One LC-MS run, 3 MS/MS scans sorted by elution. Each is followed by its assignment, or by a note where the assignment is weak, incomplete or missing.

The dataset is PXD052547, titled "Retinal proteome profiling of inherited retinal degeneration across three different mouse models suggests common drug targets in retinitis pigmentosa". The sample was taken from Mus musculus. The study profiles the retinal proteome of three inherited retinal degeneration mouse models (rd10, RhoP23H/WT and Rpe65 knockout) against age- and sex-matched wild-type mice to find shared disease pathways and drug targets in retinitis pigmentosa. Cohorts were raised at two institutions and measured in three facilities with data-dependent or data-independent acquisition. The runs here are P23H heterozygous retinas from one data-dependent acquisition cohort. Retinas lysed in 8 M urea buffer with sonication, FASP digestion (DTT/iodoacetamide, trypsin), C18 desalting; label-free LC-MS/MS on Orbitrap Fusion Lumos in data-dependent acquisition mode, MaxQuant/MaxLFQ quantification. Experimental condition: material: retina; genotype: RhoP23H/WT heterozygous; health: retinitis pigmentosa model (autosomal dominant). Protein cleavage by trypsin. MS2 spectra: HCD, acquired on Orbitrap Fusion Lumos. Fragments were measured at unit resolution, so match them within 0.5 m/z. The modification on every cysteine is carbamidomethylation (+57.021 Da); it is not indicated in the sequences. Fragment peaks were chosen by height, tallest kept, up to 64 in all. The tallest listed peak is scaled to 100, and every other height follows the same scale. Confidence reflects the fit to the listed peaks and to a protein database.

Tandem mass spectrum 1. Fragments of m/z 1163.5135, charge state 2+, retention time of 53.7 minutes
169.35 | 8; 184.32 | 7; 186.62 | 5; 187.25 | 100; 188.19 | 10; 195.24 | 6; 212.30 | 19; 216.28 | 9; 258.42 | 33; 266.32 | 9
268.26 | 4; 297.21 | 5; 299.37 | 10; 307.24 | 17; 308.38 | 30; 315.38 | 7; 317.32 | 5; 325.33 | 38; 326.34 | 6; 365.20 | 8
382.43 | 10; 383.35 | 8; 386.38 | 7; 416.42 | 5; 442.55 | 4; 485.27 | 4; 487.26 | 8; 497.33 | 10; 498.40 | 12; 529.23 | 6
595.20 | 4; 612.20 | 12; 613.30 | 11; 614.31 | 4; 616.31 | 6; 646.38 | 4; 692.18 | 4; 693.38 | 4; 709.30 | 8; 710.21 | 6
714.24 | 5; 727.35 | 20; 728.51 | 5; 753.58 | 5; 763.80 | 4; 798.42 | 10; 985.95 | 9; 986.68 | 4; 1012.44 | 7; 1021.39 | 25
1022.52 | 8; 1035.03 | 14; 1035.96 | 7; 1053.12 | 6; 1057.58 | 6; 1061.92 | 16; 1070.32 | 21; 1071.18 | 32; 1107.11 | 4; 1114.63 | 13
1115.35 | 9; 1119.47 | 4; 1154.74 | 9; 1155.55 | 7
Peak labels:
y2-H2O 169.35
a2 184.32
y2 187.25
b2-NH3 195.24
b2 212.30
y3 258.42
a3 297.21
b3-H2O 307.24
b3-NH3 308.38
b3 325.33
b4-NH3 365.20
b4 382.43
y5 485.27
b5 497.33
b6 612.20
b7-H2O 709.30
b7 727.35
b7 isotope 728.51
y7 753.58
b8 798.42
b20^2 1035.03
b11 1057.58
b22-H3PO4^2 1070.32
parent-H3PO4^2 1114.63
parent-H2O^2 1154.74
Possible peptides:
1. NPLGDDDASATASKTETS[+79.9663]QVAPA, 30%
2. NPLGDDDASATAS[+79.9663]KTETSQVAPA, 25%
3. NPLGDDDASATASKTET[+79.9663]SQVAPA, 25%
4. NPLGDDDASATASKT[+79.9663]ETSQVAPA, 15%
The peaks do not settle the modification site.
From protein: Rhodopsin (Rho, P15409)
Position in protein: 326-348

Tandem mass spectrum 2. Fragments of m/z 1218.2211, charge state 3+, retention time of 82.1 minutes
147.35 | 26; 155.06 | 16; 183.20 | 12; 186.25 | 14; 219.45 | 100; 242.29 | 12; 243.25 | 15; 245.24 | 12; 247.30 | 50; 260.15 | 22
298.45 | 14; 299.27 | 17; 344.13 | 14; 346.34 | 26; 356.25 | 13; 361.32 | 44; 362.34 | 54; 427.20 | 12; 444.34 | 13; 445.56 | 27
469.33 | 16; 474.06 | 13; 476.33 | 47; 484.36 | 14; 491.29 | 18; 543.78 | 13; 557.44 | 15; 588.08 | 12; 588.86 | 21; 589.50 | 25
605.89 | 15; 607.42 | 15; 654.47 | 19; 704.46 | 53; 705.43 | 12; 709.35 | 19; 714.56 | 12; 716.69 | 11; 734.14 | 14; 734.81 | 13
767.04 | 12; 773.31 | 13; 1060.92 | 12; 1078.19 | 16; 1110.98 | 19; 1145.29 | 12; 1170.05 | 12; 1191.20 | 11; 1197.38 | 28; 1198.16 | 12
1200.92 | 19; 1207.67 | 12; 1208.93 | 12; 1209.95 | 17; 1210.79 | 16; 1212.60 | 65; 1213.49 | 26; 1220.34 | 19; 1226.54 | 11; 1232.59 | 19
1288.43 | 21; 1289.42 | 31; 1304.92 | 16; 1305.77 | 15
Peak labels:
y1 147.35
a2 219.45
y2-H2O 242.29
y2-NH3 243.25
b2 247.30
y2 260.15
y3 361.32
b3 362.34
y4 476.33
b4 491.29
y5 589.50
y6 704.46
y6 isotope 705.43
parent-H2O^3 1212.60
b22^2 1288.43
Possible peptides:
1. M[+15.9949]VDEDQDEEEEKDSILGQLQNLQ[+0.9840]NMDLDTIK, 30%
2. M[+15.9949]VDEDQDEEEEKDSILGQLQNLQN[+0.9840]MDLDTIK, 25%
3. M[+15.9949]VDEDQDEEEEKDSILGQLQNLQNMDLDTIK isolated at M+1, 15%
4. M[+15.9949]VDEDQDEEEEKDSILGQ[+0.9840]LQNLQNMDLDTIK, 10%
From protein: Complexin-4 (Cplx4, Q80WM3)
Position in protein: 109-139

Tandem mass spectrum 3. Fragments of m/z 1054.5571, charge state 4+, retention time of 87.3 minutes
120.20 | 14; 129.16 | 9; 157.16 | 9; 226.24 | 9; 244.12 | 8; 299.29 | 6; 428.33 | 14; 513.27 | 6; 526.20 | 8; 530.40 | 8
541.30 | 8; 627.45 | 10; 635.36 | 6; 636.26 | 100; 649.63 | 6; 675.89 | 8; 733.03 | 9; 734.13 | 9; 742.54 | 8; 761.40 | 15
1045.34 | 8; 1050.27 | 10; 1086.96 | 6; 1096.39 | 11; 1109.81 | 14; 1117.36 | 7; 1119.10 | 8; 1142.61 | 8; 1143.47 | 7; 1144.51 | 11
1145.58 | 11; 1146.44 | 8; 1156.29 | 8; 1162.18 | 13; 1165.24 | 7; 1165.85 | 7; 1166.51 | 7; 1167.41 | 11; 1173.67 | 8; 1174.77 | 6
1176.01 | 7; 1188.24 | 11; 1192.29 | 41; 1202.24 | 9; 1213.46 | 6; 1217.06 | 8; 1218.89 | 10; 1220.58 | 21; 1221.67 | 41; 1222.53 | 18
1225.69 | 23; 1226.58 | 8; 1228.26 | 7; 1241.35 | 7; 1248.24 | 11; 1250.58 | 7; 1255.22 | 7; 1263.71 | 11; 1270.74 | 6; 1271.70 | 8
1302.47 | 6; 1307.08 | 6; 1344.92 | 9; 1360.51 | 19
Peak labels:
F immonium 120.20
a2 or y1-H2O 157.16
b3 299.29
b4 428.33
y4 530.40
b5 541.30
y5-H2O or a6 627.45
y12^2 733.03
y13^2 761.40
y17^2 1045.34
y19^2 1165.85
b10 1221.67
b10 isotope 1222.53
y29^3 1225.69
Possible peptides:
1. ALNEINQFYQKFPQYLQYLYQGPIVLNPWDQVKR isolated at M+1, 30%
2. ALNEINQFYQKFPQYLQ[+0.9840]YLYQGPIVLNPWDQVKR, 25%
3. ALNEINQFYQKFPQYLQYLYQ[+0.9840]GPIVLNPWDQVKR, 10%
4. ALNEIN[+0.9840]QFYQKFPQYLQYLYQGPIVLNPWDQVKR, 5%